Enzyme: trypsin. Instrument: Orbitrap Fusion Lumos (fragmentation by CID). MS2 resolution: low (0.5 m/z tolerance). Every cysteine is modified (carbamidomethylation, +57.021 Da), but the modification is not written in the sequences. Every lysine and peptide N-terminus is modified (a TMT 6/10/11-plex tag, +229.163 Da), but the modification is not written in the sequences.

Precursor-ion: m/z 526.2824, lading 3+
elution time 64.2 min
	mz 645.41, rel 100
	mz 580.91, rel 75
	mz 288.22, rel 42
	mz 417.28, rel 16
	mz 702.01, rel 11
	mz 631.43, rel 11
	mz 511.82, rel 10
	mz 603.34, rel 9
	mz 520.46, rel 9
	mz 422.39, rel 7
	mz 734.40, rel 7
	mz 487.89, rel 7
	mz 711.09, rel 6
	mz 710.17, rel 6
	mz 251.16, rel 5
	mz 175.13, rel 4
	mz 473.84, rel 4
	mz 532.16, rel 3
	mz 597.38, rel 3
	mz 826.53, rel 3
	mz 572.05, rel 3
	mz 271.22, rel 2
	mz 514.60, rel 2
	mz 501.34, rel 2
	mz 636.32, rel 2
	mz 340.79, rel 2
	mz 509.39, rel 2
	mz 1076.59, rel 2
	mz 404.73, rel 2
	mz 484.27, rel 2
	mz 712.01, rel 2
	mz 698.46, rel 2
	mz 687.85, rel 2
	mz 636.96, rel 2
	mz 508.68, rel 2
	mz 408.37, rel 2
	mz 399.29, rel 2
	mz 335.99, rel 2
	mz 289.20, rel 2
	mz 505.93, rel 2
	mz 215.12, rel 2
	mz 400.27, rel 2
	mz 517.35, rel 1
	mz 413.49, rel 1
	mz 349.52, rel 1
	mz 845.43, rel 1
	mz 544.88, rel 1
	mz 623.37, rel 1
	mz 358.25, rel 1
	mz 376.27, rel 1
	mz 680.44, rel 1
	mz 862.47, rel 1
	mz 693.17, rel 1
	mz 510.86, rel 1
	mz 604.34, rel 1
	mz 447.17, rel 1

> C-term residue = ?
Arginine, i.e. R.

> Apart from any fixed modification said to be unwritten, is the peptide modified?
No modifications to list.

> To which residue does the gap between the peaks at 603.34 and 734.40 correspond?
Between the peaks lies a gap of 131.06, matching methionine (M), for which the residue mass is 131.04.

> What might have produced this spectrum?
RDLTQMADELR (0.99)

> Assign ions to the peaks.
y1 175.13
b2^2+ 251.16
y2-NH3 271.22
y2 288.22
y3 417.28
b5^2+ 422.39
b2-NH3 484.27
b6^2+ 487.89
b2 501.34
p-H2O^3+ 520.46
y4 532.16
b8^2+ 580.91
b3-NH3 597.38
y5 603.34
y5 isotope 604.34
b9-H2O^2+ 636.32
b9^2+ 645.41
b10^2+ 702.01
y6 734.40
b5-NH3 826.53
y7 862.47
y9 1076.59

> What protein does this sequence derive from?
N-alpha-acetyltransferase 10 (NAA10, P41227), residues 149 to 159.

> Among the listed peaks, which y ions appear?
y1, y2, y3, y4, y5, y6, y7 and y9.

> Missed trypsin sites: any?
1 missed: after R1.

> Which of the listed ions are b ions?
b2, b5, b6, b8, b9 and b10.